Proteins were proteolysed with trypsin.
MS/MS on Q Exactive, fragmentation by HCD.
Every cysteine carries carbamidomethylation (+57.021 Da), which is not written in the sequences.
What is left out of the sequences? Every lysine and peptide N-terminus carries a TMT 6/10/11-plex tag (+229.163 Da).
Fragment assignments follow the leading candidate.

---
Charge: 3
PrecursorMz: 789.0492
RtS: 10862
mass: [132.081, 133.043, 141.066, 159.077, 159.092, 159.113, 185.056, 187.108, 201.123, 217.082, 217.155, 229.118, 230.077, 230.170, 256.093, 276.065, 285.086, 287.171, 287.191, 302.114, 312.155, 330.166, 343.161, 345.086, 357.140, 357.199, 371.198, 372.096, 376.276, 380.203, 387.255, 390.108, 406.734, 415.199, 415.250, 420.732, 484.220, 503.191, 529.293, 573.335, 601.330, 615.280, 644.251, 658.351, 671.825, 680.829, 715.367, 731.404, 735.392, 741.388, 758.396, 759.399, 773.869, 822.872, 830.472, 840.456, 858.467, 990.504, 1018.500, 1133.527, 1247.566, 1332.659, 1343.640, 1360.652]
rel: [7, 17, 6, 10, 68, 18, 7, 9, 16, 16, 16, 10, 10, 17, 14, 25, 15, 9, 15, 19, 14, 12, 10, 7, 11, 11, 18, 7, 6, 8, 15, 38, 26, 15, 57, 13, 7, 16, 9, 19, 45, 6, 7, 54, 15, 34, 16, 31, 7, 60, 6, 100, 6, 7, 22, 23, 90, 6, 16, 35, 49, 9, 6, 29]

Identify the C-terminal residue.
V (valine).

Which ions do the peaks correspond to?
133.043  imm C(cam)
141.066  internal GT-H2O
159.077  internal GT
159.092  imm W
159.113  internal SV-CO
187.108  internal SV
201.123  internal TV
217.082  internal TD
217.155  y2+
229.118  internal DL
230.077  internal DN
230.170  whole tag
276.065  internal CD
287.191  b1+
302.114  internal WD
312.155  internal DLT-H2O
330.166  internal DLT
343.161  internal DNL
387.255  a2+
390.108  internal CDN
415.199  internal LWD
415.250  b2+
503.191  internal CDNL
573.335  a3+
601.330  b3+
658.351  b4+
731.404  a5+
741.388  b5-H2O+
759.399  b5+
830.472  a6+
840.456  b6-H2O+
858.467  b6+
990.504  a7+
1018.500  b7+
1133.527  b8+
1247.566  b9+
1332.659  a10+
1360.652  b10+

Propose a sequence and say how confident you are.
GQWGTVCDNLWDLTDASVV
Confidence: confident
Other contenders: none

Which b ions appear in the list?
b1, b2, b3, b4, b5, b6, b7, b8, b9 and b10.

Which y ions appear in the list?
y2.

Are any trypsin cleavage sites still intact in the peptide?
Count: 0.